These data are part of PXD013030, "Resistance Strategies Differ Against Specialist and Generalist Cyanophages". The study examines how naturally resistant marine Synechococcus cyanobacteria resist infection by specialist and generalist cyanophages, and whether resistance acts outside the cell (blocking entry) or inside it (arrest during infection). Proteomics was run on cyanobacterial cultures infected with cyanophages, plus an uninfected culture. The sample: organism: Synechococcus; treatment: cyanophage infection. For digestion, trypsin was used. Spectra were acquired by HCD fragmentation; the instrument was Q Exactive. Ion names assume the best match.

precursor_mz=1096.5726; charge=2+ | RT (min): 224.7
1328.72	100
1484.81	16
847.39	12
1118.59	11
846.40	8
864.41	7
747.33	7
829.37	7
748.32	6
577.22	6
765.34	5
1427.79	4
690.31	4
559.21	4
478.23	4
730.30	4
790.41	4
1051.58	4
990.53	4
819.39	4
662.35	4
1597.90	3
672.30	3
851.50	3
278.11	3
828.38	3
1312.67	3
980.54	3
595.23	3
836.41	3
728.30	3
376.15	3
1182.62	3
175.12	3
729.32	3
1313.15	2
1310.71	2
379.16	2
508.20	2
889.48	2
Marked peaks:
278.11 int YN
376.15 b3-H2O+
379.16 int TYN
478.23 y4+
508.20 b4+
577.22 b5-H2O+
595.23 b5+
662.35 y6+
690.31 b6-H2O+
747.33 b7-H2O+
748.32 b7-NH3+
765.34 b7+
790.41 y7+
836.41 a8+
846.40 b8-H2O+
847.39 b8-NH3+
864.41 b8+
889.48 y8+
990.53 y9+
1118.59 y11+
1310.71 y13-H2O+
1328.72 y13+
1427.79 y14+
1484.81 y15+
1597.90 y16+
Match: ETYNSLGVPIGATVQAIQ(deam)AMK
Confidence: 0.95
Mods: deamidation on Q18 | Monoisotopic mass: 2191.1195 Da | Precursor error: +5.1 ppm | Explained intensity: 81% | Backbone bonds with an ion: 11 of 20 | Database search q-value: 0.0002 | Measured neutral mass: 2191.131 Da | Order not shown by the fragments: E1-N4, P9-I10, G11-A12, A16-I17, Q18-K21